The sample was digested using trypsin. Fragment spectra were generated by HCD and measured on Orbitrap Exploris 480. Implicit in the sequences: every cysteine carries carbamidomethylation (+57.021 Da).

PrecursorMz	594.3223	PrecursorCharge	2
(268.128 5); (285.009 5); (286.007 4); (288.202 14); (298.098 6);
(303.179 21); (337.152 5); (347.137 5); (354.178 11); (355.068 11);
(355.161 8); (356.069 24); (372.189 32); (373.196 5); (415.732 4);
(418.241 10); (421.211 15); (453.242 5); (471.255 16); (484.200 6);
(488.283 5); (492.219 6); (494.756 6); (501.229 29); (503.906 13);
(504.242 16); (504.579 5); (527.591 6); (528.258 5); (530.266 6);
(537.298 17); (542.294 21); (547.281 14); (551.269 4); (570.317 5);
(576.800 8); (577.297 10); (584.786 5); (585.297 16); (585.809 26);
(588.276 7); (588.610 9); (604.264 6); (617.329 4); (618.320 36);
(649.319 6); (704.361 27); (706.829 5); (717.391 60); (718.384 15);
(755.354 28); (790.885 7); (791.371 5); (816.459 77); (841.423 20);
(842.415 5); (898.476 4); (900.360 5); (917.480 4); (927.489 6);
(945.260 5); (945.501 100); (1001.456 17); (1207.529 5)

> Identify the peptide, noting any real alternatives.
NKEVVAEATAR - 99%

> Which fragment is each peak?
b3-H2O = 354.178; b3-NH3 = 355.161; b3 = 372.189; y4 = 418.241; b4-H2O = 453.242; b4 = 471.255; y5-NH3 = 530.266; y10++ = 537.298; y5 = 547.281; b5 = 570.317; p-NH3++ = 585.809; y6 = 618.320; y7 = 717.391; y8 = 816.459; y9-H2O = 927.489; y9 = 945.501

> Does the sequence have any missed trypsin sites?
The number of missed sites is 1: after K2.

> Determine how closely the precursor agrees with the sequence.
The error is -0.5 ppm, given a calculated m/z of 594.3226.